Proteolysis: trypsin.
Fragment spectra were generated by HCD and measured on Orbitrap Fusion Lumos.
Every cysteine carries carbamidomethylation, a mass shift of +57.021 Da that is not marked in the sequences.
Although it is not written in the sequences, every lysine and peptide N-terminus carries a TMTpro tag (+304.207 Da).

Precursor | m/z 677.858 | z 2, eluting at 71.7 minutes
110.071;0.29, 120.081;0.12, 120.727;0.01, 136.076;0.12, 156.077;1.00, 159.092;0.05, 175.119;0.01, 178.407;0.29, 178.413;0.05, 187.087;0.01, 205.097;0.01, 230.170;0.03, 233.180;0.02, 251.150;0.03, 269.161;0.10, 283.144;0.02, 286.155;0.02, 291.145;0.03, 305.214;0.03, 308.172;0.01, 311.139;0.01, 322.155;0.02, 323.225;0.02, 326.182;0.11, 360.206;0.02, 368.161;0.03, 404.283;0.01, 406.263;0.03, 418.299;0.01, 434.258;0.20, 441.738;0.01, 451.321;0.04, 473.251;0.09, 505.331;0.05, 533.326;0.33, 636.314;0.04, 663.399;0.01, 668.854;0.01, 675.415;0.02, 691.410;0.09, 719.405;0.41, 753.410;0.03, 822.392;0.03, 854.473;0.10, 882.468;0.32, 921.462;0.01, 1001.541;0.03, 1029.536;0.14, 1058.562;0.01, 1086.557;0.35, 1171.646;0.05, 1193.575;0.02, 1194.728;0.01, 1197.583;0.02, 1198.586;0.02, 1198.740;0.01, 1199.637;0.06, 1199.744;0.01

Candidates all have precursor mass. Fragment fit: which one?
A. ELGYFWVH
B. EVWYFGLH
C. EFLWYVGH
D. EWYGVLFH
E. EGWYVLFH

Choose B, EVWYFGLH. Match counts for b and y ions: 4 for A, 14 for B, 4 for C, 4 for D and 4 for E.

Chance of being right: 99%
Interpreted peaks:
m/z 156.077: y1
m/z 269.161: y2
m/z 326.182: y3
m/z 473.251: y4
m/z 636.314: y5
m/z 822.392: y6
m/z 921.462: y7
m/z 434.258: b1
m/z 533.326: b2
m/z 719.405: b3
m/z 882.468: b4
m/z 1029.536: b5
m/z 1086.557: b6
m/z 1199.637: b7
m/z 251.150: y2-H2O
m/z 308.172: y3-H2O
m/z 406.263: a1
m/z 505.331: a2
m/z 691.410: a3
m/z 854.473: a4
m/z 1001.541: a5
m/z 1058.562: a6
m/z 1171.646: a7
m/z 668.854: prec-H2O^2
m/z 205.097: internal-FG
m/z 283.144: internal-YF-CO
m/z 286.155: internal-VW
m/z 311.139: internal-YF
m/z 368.161: internal-YFG
m/z 110.071: H immonium
m/z 120.081: F immonium
m/z 136.076: Y immonium
m/z 159.092: W immonium
m/z 305.214: intact tag